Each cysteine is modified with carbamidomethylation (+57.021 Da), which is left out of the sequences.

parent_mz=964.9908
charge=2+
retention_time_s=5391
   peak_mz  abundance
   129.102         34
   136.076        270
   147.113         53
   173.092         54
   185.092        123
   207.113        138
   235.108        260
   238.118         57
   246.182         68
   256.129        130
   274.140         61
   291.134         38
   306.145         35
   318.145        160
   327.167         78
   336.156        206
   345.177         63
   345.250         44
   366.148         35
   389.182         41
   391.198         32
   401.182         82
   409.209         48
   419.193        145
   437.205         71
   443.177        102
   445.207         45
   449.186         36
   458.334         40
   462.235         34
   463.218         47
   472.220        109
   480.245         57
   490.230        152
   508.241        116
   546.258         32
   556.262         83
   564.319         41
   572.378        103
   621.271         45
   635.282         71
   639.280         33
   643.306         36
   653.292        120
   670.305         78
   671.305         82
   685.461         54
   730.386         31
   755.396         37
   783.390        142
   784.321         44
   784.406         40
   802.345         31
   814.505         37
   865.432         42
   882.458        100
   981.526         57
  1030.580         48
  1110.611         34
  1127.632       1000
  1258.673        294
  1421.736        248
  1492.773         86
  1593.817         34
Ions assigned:
ion	m/z
y(1)-H2O	129.10
immonium Y	136.08
y(1)	147.11
int. AT	173.09
int. PS	185.09
a(2)	207.11
b(2)	235.11
y(2)	246.18
int. ATT-H2O	256.13
int. ATT	274.14
b(3)-H2O	318.15
b(3)	336.16
int. ATTA	345.18
y(3)	345.25
int. AYM	366.15
a(4)	409.21
b(4)-H2O	419.19
b(4)	437.21
int. PSEE	443.18
y(4)	458.33
a(5)	480.25
b(5)-H2O	490.23
b(5)	508.24
int. PSEEI	556.26
y(10)^2+	564.32
y(5)	572.38
a(6)	643.31
b(6)-H2O	653.29
int. PSEEIN	670.31
b(6)	671.31
y(6)	685.46
b(7)	802.35
y(7)	814.51
y(9)	1030.58
y(10)-NH3	1110.61
y(10)	1127.63
y(11)	1258.67
y(12)	1421.74
y(13)	1492.77
y(14)	1593.82
Match: YATTAYMPSEEINLVVK
Match confidence: high, 99%
Other candidates: none in contention
Calculated mass: 1927.9601 Da | From protein: Alpha-2-macroglobulin-like protein 1 (A2ML1, A8K2U0) | Residues: 1251-1267 | Protein's organism: Homo sapiens | Measured neutral mass: 1927.967 Da

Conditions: The sample under study is from Homo sapiens. Sample details: material: saliva; clinical group: healthy; fraction: 1. Protease used: trypsin. Fragmentation = HCD.